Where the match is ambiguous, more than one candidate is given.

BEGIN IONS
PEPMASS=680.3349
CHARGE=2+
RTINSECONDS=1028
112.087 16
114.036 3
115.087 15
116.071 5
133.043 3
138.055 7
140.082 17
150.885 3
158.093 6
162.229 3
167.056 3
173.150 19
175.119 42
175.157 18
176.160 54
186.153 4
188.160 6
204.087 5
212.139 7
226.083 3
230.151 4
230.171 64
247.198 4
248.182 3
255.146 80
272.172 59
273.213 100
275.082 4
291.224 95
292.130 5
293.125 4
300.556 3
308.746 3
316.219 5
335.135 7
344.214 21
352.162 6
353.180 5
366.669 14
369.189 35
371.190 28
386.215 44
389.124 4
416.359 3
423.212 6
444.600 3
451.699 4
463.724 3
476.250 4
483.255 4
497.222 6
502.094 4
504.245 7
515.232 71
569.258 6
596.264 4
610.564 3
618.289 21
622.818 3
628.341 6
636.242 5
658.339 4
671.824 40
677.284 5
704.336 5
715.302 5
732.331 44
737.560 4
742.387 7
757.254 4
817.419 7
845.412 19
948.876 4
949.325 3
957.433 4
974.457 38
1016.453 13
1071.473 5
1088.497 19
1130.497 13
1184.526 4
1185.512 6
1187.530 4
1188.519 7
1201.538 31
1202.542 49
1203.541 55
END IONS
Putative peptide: [+229.1629]-NC[+57.0215]NNIENPR 99%
Precursor mass error: -0.8 ppm
Share of listed intensity explained: 44%
Cleavages seen: 8 of 8
Source protein: Integrin beta (ITGB1, A0A669CHS0)
Organism: Oreochromis niloticus
Neutral mass: 1358.655 Da
Matched peaks: y_2-NH3 = 255.146; whole tag = 230.171; y_2 = 272.172; b_4 = 732.331; y_3 = 386.215; y_1 = 175.119; precursor-NH3++ = 671.824; b_6 = 974.457; y_3-NH3 = 369.189; b_1 = 344.214; b_3 = 618.289; b_5 = 845.412; b_7 = 1088.497; immonium R-NH3 = 112.087; y_8 = 1016.453; b_2 = 504.245; y_6 = 742.387; a_5 = 817.419; y_1-NH3 = 158.093; y_5 = 628.341; b_7-NH3 = 1071.473; a_1 = 316.219; a_4 = 704.336; b_4-NH3 = 715.302; a_2 = 476.250; b_6-NH3 = 957.433; internal C[+57.0215]NN = 389.124; immonium C(cam) = 133.043

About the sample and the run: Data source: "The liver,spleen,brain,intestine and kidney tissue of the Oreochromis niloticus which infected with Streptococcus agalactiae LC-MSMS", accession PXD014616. Sample species: Oreochromis niloticus niloticus. Nile tilapia were infected with a virulent Streptococcus agalactiae strain (HN016) or its attenuated passage-derived strain (YM001), alongside uninfected controls, to study how the pathogen causes acute meningitis. Host tissues were analysed by TMT-labelled quantitative proteomics with high-pH peptide fractionation. Sample conditions: fraction: 5. Protease: trypsin. Spectra were acquired by HCD fragmentation; the instrument was Q Exactive.